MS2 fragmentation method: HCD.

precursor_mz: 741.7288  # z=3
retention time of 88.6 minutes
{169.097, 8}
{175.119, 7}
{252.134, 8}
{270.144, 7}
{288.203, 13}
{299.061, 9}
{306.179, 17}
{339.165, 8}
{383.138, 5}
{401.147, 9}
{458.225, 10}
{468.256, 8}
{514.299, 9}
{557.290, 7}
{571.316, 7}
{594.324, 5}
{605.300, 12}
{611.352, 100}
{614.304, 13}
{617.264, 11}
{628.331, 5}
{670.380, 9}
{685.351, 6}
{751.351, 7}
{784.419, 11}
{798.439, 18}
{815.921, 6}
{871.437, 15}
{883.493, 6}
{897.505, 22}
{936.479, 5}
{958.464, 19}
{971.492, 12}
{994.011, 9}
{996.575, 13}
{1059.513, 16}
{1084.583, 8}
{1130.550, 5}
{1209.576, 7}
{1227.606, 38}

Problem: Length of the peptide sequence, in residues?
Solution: A total of 22 residues.

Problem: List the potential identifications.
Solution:
#1 ISGAEIVAGVVPATSMEPPELR 0.99

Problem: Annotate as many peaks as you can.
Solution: 169.097 internal PA, 175.119 y1, 252.134 internal PAT-H2O, 270.144 internal PAT, 288.203 y2, 306.179 y5 2+, 458.225 b5, 514.299 y4, 571.316 b6, 594.324 y5-NH3, 605.300 y11-H2O 2+, 611.352 y5, 614.304 y11 2+, 617.264 internal PATSME, 670.380 b7, 798.439 b9, 871.437 y7, 897.505 b10, 958.464 y8, 996.575 b11, 1059.513 y9, 1130.550 y10, 1227.606 y11

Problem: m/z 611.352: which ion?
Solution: Peak m/z 611.352 -> y5: the last 5 residues (PPELR), charge 1+.

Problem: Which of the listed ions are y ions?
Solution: y1, y2, y4, y5, y7, y8, y9, y10 and y11.

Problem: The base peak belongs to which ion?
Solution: m/z 611.352 is labelled y5, which refers to the last 5 residues (PPELR), charge 1+.